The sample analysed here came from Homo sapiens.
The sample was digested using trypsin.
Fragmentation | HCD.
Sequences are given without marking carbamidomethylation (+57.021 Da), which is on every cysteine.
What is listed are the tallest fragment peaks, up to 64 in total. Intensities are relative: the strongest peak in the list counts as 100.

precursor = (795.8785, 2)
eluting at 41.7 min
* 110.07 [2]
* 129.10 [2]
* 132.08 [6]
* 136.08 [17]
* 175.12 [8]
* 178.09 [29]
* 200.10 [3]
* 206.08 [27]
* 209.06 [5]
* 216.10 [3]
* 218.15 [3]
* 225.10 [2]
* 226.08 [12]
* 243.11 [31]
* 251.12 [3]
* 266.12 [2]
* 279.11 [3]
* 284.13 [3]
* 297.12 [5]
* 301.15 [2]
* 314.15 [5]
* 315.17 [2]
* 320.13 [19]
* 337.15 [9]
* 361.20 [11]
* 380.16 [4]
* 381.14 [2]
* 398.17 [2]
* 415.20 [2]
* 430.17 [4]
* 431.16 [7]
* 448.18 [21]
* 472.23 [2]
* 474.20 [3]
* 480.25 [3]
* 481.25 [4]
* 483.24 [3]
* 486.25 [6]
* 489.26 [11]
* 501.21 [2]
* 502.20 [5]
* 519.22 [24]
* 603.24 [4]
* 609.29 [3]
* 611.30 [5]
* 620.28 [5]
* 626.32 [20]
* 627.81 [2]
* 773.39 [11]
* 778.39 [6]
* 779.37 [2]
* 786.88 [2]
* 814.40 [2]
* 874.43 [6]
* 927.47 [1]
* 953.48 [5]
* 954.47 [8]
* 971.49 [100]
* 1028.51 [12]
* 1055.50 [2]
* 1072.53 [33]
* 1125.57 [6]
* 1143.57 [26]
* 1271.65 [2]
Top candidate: (ac)-YNQATPTFHQWR
P(correct): 99%
Calculated monoisotopic mass: 1589.7375 Da
Mass error: +3.1 ppm
Bond coverage: 11 of 11
Source protein: Ena/VASP-like protein (EVL, Q9UI08)
Observed mass: 1589.742 Da
Matched peaks: 175.12 y1 +R | 361.20 y2 +W | 489.26 y3 +Q | 626.32 y4 +H | 773.39 y5 +F | 874.43 y6 +T | 971.49 y7 +P | 486.25 y7^2 | 1072.53 y8 +T | 1143.57 y9 +A | 206.08 b1 +(ac)-Y | 320.13 b2 +N | 448.18 b3 +Q | 519.22 b4 +A | 620.28 b5 +T | 472.23 y3-NH3 | 609.29 y4-NH3 | 953.48 y7-H2O | 954.47 y7-NH3 | 1055.50 y8-NH3 | 1125.57 y9-H2O | 627.81 y10-NH3^2 | 430.17 b3-H2O | 431.16 b3-NH3 | 501.21 b4-H2O | 502.20 b4-NH3 | 603.24 b5-NH3 | 178.09 a1 | 786.88 p-H2O^2 | 200.10 internal-QA | 243.11 internal-NQ | 266.12 internal-HQ | 301.15 internal-QAT | 314.15 internal-NQA | 415.20 internal-NQAT | 483.24 internal-PTFH | 611.30 internal-PTFHQ | 110.07 imm(H) | 136.08 imm(Y)